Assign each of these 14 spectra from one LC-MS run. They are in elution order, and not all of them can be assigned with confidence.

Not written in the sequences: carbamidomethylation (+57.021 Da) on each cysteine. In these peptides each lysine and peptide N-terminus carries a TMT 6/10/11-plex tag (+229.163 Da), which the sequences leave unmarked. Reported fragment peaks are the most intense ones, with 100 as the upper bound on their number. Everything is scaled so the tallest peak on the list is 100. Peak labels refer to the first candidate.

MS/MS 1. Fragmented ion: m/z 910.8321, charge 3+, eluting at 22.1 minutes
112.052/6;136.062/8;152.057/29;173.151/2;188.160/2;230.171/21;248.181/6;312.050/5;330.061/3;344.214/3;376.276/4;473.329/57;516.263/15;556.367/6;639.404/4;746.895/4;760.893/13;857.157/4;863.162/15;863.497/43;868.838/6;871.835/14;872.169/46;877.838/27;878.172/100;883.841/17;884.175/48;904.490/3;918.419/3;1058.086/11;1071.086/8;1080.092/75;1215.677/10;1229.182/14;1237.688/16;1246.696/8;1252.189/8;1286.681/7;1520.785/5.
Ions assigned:
mz,ion
376.276,y1
473.329,y2
344.214,b1
516.263,b3
918.419,b6
1520.785,b10
760.893,b10 2+
556.367,y3-H3PO4
1080.092,b14-H3PO4 2+
877.838,parent-H3PO4 3+
904.490,parent-H2O 3+
230.171,intact tag
878.172,parent-H3PO4 3+ isotope
Best candidate: NGDICETSGKPKTT(+79.97)PK selected as M+1 (confidence 0.80)

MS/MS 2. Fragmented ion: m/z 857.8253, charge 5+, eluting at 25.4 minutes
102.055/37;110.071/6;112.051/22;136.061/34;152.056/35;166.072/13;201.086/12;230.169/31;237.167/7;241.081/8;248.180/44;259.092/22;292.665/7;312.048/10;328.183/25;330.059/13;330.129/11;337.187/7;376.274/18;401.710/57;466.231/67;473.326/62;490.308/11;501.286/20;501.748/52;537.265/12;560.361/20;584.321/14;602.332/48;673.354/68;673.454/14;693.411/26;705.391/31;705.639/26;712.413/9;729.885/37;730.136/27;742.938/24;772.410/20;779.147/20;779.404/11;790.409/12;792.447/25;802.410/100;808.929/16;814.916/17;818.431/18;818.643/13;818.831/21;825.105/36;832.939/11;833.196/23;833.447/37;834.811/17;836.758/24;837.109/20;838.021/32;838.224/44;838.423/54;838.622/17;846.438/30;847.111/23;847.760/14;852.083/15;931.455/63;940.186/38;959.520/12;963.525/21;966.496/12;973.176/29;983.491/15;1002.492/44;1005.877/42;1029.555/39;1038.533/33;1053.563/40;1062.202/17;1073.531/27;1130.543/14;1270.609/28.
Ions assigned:
mz,ion
376.274,y1
473.326,y2
237.167,y2 2+
560.361,y3
501.286,b3
602.332,b4
802.410,b6
931.455,b7
1002.492,b8
1073.531,b9
1130.543,b10
693.411,y9-H3PO4 2+
742.938,y10-H3PO4 2+
584.321,b4-H2O
1270.609,b12-H3PO4
838.021,parent-H3PO4 5+
330.129,int AEE
712.413,int PAKAN(+0.98)
102.055,E immonium
110.071,H immonium
230.169,intact tag
838.224,parent-H3PO4 5+ isotope
838.423,parent-H3PO4 5+ 2nd isotope
838.622,parent-H3PO4 5+ 3rd isotope
Best candidate: GDVTAEEAAGAS(+79.97)PAKAN(+0.98)GQENGHVKS(+79.97)NGDLSPK selected as M+1 (confidence 0.40) or GDVTAEEAAGAS(+79.97)PAKANGQEN(+0.98)GHVKS(+79.97)NGDLSPK selected as M+1 (confidence 0.40) or GDVTAEEAAGAS(+79.97)PAKANGQENGHVKS(+79.97)NGDLSPK selected as M+2 (confidence 0.10)
Either deamidation, or the instrument picked a heavier isotope.

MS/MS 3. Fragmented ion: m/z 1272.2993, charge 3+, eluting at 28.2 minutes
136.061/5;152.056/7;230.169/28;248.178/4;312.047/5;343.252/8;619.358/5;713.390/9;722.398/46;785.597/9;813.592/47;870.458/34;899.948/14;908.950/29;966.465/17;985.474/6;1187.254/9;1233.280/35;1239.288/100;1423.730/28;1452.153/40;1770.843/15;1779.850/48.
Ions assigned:
mz,ion
619.358,y3
870.458,y5
722.398,y8 2+
908.950,y11 2+
966.465,y12 2+
343.252,b1
813.592,b3
713.390,y8-H2O 2+
899.948,y11-H2O 2+
1452.153,y21-H3PO4 2+
1423.730,b19-H3PO4 2+
785.597,a3
230.169,intact tag
Best candidate: LLKPGEEPS(+79.97)EYTDEEDTKDHNKQD selected as M+1 (confidence 0.50) or LLKPGEEPSEYT(+79.97)DEEDTKDHNKQD selected as M+1 (confidence 0.20) or LLKPGEEPSEYTDEEDT(+79.97)KDHNKQD selected as M+1 (confidence 0.15)
The fragments leave the site open.

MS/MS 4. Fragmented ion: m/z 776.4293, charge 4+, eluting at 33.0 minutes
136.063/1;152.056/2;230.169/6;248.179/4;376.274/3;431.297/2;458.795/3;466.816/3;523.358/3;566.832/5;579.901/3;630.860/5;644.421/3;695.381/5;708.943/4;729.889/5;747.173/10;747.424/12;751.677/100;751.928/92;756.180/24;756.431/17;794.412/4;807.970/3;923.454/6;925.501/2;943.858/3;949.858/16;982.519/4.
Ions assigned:
mz,ion
376.274,y1
431.297,y3 2+
466.816,y4 2+
523.358,y5 2+
579.901,y6 2+
644.421,y7 2+
708.943,y8 2+
458.795,b4 2+
566.832,b6 2+
630.860,b7 2+
695.381,b8 2+
807.970,y10-H3PO4 2+
729.889,b9-H3PO4 2+
794.412,b10-H3PO4 2+
923.454,b12-H3PO4 2+
751.677,parent-H3PO4 4+
230.169,intact tag
751.928,parent-H3PO4 4+ isotope
Best candidate: SLKESEQES(+79.97)EEEILAQKK selected as M+1 (confidence 0.99)

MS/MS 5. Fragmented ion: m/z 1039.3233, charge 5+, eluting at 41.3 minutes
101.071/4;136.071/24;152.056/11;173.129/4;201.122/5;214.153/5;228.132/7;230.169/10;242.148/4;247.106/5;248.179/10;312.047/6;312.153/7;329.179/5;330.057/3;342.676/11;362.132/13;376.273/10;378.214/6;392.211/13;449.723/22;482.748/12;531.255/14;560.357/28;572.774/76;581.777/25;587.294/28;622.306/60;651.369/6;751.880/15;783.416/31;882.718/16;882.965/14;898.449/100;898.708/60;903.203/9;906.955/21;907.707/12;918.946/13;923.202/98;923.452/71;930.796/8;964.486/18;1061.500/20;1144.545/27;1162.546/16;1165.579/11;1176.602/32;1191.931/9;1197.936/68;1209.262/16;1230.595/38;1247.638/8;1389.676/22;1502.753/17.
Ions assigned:
mz,ion
376.273,y1
560.357,y3
1230.595,y26 3+
587.294,b3
783.416,b5
898.449,b6
1061.500,b7
1162.546,b8
1389.676,b10
1502.753,b11
651.369,y8-H3PO4 2+
1144.545,b8-H2O
312.153,int PVD
329.179,int TVQ
101.071,Q immonium
230.169,intact tag
Best candidate: NENPVDYTVQIPPSTTYAITPM(+15.99)KRPMEEDGEEKS(+79.97)PSK selected as M+1 (confidence 0.75)

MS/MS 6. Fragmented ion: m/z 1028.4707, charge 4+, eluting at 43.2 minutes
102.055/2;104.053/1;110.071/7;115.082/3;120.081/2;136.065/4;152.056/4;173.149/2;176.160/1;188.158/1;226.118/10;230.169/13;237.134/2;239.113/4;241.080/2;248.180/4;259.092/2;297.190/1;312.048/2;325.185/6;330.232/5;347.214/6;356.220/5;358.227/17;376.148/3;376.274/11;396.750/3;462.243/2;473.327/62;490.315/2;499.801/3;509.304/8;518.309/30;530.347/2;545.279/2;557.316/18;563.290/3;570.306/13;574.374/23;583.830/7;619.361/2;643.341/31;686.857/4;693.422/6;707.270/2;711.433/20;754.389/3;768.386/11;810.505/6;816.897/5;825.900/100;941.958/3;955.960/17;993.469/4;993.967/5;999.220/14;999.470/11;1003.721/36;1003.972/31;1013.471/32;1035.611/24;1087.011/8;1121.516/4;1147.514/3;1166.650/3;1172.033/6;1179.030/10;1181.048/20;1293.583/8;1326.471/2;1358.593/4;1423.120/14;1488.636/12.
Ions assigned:
mz,ion
376.274,y1
473.327,y2
574.374,y3
711.433,y4
356.220,y4 2+
810.505,y5
1035.611,y7
518.309,y7 2+
1166.650,y8
583.830,y8 2+
358.227,b1
570.306,b3
499.801,b5 2+
557.316,b6 2+
643.341,b8 2+
686.857,b9 2+
768.386,b10 2+
825.900,b11 2+
955.960,b13 2+
1013.471,b14 2+
1087.011,b15 2+
693.422,y4-H2O
347.214,y4-H2O 2+
396.750,y5-H2O 2+
509.304,y7-H2O 2+
993.469,y15-H3PO4 2+
1181.048,y18-H3PO4 2+
816.897,b11-H2O 2+
1121.516,b16-H3PO4 2+
1179.030,b17-H3PO4 2+
1358.593,b20-H3PO4 2+
1423.120,b21-H3PO4 2+
1488.636,b22-H3PO4 2+
330.232,a1
226.118,int PQ
237.134,int VH
239.113,int HT
241.080,int EE-H2O
259.092,int EE
325.185,int PQV
376.148,int YDP
462.243,int PQVH
563.290,int PQVHT
102.055,E immonium
104.053,M immonium
110.071,H immonium
120.081,F immonium
230.169,intact tag
993.967,y15-H3PO4 2+ isotope
Best candidate: QPDAKDGDSYDPYDFS(+79.97)DTEEEMPQVHTPK selected as M+2 (confidence 0.95)

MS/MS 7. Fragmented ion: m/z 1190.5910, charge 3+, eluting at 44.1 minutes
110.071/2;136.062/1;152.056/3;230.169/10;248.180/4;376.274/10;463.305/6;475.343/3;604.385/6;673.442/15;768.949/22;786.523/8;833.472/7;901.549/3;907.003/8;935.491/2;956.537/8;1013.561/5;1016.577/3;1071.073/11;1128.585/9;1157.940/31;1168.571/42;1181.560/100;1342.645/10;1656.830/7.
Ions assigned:
mz,ion
376.274,y1
463.305,y2
673.442,y4
786.523,y5
901.549,y6
1016.577,y7
768.949,b8 2+
833.472,b9 2+
907.003,b10 2+
956.537,b11 2+
1013.561,b12 2+
1071.073,b13 2+
1128.585,b14 2+
1342.645,b18-H3PO4 2+
230.169,intact tag
Best candidate: SKKGGEFDEFVNDDT(+79.97)DDDLPISK selected as M+2 (confidence 0.99)

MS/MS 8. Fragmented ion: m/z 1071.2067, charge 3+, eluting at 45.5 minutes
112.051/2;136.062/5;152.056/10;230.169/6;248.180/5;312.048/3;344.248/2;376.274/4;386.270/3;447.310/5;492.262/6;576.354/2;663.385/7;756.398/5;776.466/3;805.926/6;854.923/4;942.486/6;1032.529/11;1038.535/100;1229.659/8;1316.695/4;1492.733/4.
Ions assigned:
mz,ion
376.274,y1
447.310,y2
576.354,y3
663.385,y4
776.466,y5
1229.659,y9
1316.695,y10
386.270,b1
854.923,b12 2+
492.262,b6-H3PO4 2+
756.398,b11-H3PO4 2+
805.926,b12-H3PO4 2+
942.486,b14-H3PO4 2+
230.169,intact tag
Best candidate: RS(+79.97)QERDNLGMLVWSPNQNLSEAK selected as M+1 (confidence 0.98)

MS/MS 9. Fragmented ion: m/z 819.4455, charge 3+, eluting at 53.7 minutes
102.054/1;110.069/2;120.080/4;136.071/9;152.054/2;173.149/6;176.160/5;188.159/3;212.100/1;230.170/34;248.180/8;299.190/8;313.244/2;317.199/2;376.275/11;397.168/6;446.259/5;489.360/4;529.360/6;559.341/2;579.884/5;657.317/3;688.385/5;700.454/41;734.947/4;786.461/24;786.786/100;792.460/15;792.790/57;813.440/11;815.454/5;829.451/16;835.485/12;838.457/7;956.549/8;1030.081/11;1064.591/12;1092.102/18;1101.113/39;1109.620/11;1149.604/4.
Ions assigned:
mz,ion
376.275,y1
489.360,y2
700.454,y4
529.360,y5 2+
579.884,y6 2+
734.947,y8 2+
835.485,y10 2+
956.549,y12 2+
1030.081,y13 2+
397.168,b1
657.317,b3
446.259,b2-H3PO4
559.341,b3-H3PO4
688.385,b4-H3PO4
829.451,b10-H3PO4 2+
813.440,parent-NH3 3+
102.054,E immonium
120.080,F immonium
230.170,intact tag
Best candidate: S(+79.97)FLESNYFTKPNLK selected as M+1 (confidence 0.99)

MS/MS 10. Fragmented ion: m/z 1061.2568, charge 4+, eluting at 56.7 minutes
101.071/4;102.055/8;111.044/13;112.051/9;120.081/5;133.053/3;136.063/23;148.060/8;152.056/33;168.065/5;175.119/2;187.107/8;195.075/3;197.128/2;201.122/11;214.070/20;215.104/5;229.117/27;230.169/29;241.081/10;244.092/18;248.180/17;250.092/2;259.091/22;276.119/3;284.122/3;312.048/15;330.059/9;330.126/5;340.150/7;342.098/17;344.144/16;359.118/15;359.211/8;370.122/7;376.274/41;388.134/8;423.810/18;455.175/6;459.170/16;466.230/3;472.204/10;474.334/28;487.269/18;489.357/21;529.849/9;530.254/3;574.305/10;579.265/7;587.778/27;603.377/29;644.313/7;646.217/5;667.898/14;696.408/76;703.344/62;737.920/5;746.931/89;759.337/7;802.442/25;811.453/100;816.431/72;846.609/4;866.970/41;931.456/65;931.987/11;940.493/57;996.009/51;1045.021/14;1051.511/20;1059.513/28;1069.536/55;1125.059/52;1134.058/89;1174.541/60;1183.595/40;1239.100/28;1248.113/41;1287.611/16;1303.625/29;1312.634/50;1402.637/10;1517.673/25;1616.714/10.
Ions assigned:
mz,ion
175.119,y1
1312.634,y17 2+
359.211,b1
487.269,b2
574.305,b3
703.344,b4
816.431,b5
931.456,b6
1059.513,b7
1174.541,b8
1287.611,b9
1402.637,b10
1517.673,b11
1239.100,y16-H2O 2+
1303.625,y17-H2O 2+
344.144,int DLD
359.118,int DQD
370.122,int EEE-H2O
388.134,int EEE
459.170,int DLDD
472.204,int LDQD
101.071,Q immonium
102.055,E immonium
230.169,intact tag
Best candidate: EQSELDQDLDDVEEVEEEET(+79.97)GEET(+79.97)KLKAR selected as M+2 (confidence 0.90)

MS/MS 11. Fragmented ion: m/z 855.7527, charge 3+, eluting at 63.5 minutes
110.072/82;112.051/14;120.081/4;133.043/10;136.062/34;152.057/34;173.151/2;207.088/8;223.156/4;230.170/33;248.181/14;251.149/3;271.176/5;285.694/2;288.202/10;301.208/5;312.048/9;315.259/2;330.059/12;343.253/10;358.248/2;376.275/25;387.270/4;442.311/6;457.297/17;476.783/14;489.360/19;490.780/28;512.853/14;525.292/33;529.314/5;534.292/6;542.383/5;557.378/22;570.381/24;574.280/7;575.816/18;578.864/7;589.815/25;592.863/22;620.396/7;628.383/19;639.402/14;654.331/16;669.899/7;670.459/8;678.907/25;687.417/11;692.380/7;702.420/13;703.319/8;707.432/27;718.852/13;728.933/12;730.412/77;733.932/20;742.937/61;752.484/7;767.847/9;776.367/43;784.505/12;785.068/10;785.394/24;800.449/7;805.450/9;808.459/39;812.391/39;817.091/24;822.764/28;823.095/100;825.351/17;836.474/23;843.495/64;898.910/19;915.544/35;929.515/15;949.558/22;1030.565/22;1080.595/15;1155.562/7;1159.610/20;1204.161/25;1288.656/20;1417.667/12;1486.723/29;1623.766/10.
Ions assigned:
mz,ion
288.202,y2
387.270,y3
557.378,y5
670.459,y6
784.505,y7
915.544,y8
1030.565,y9
1159.610,y10
1288.656,y11
343.253,b1
457.297,b2
570.381,b3
730.412,b4
843.495,b5
490.780,b6 2+
574.280,b7 2+
703.319,b9 2+
767.847,b10 2+
825.351,b11 2+
271.176,y2-NH3
1486.723,y13-H3PO4
1623.766,y14-H3PO4
812.391,y14-H3PO4 2+
525.292,b7-H3PO4 2+
589.815,b8-H3PO4 2+
654.331,b9-H3PO4 2+
718.852,b10-H3PO4 2+
776.367,b11-H3PO4 2+
898.910,b13-H3PO4 2+
315.259,a1
542.383,a3
702.420,a4
822.764,parent-H3PO4 3+
223.156,int IH-CO
251.149,int IH
110.072,H immonium
133.043,C(cam) immonium
230.170,intact tag
823.095,parent-H3PO4 3+ isotope
Best candidate: INLCIHS(+79.97)EEEDMNLGLVRL selected as M+1 (confidence 0.99)

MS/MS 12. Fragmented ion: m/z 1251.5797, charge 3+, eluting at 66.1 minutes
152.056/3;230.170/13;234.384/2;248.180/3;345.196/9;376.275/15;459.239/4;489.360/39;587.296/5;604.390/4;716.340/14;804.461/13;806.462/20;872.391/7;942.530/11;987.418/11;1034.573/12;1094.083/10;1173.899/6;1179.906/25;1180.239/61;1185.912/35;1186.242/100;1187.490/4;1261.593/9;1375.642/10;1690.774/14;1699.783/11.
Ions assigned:
mz,ion
376.275,y1
489.360,y2
604.390,y3
806.462,y5
1034.573,y7
804.461,y10 2+
942.530,y12 2+
1094.083,y15 2+
345.196,b1
459.239,b2
587.296,b3
716.340,b4
872.391,b6-H3PO4
987.418,b7-H3PO4
1187.490,b9-H3PO4
230.170,intact tag
Best candidate: DNQESS(+79.97)DAELS(+79.97)SSEYIKTDLDAMDIK selected as M+1 (confidence 0.45) or DNQES(+79.97)SDAELS(+79.97)SSEYIKTDLDAMDIK selected as M+1 (confidence 0.30) or DNQESS(+79.97)DAELSS(+79.97)SEYIKTDLDAMDIK selected as M+1 (confidence 0.05) or DNQESS(+79.97)DAELSSS(+79.97)EYIKTDLDAMDIK selected as M+1 (confidence 0.05)
The fragments leave the site open.

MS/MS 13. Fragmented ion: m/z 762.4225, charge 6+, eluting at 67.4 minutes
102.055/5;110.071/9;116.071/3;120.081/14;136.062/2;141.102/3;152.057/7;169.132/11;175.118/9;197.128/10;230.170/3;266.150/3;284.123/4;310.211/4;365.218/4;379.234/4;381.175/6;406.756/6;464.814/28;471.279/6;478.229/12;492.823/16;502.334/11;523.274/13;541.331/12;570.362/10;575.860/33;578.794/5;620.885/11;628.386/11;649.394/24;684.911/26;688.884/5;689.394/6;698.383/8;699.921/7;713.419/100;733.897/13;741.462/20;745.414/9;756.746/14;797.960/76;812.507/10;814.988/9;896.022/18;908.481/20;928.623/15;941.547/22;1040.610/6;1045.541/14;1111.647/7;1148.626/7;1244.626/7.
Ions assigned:
mz,ion
175.118,y1
492.823,y6 2+
698.383,y9 2+
733.897,y10 2+
928.623,b4
464.814,b4 2+
570.362,b6 2+
620.885,b7 2+
649.394,b8 2+
797.960,b11 2+
896.022,b13 2+
575.860,y8-H3PO4 2+
684.911,y10-H3PO4 2+
814.988,y12-H3PO4 2+
169.132,int PV-CO
197.128,int PV
266.150,int PAP
284.123,int GEP
310.211,int PVL
365.218,int PAPV
381.175,int PPAD
478.229,int PPPAD
102.055,E immonium
120.081,F immonium
230.170,intact tag
Best candidate: KILDPNTGEPAPVLSSPPPADVSTFLAFPS(+79.97)PEKLLR selected as M+1 (confidence 0.90)

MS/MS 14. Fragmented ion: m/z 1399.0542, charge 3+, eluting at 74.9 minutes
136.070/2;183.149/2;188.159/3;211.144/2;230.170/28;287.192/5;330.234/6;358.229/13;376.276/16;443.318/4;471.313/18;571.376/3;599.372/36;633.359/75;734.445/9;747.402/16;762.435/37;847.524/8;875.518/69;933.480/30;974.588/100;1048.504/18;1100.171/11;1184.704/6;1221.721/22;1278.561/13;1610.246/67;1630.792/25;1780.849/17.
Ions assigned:
mz,ion
376.276,y1
633.359,y3
747.402,y4
933.480,y5
1048.504,y6
1278.561,y8
287.192,b1
358.229,b2
471.313,b3
599.372,b4
762.435,b5
875.518,b6
974.588,b7
1100.171,b16 2+
1221.721,b18 2+
330.234,a2
443.318,a3
571.376,a4
734.445,a5
847.524,a6
183.149,int PI-CO
211.144,int PI
230.170,intact tag
Best candidate: GALQYLVPILTQTLTKQDENDDDDDWNPCK selected as M+2 (confidence 0.90) or GALQYLVPILTQTLTKQDEN(+0.98)DDDDDWNPCK selected as M+1 (confidence 0.05)
Either deamidation, or the instrument picked a heavier isotope.

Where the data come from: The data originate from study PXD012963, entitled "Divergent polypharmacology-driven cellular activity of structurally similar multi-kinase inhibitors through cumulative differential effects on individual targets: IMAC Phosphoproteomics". Sample from Homo sapiens. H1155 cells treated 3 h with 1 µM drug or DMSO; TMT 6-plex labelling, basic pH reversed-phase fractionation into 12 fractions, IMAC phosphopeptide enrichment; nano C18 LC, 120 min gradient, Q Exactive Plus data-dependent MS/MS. Sample details: strain: NCI-H1155; material: cells; health: lung cancer cell line; dose: 1 µM; time: 3 h; extract: IMAC phosphopeptide enrichment; tmt channels: DMSO vehicle, foretinib, cabozantinib (duplicates each). The protease used was trypsin.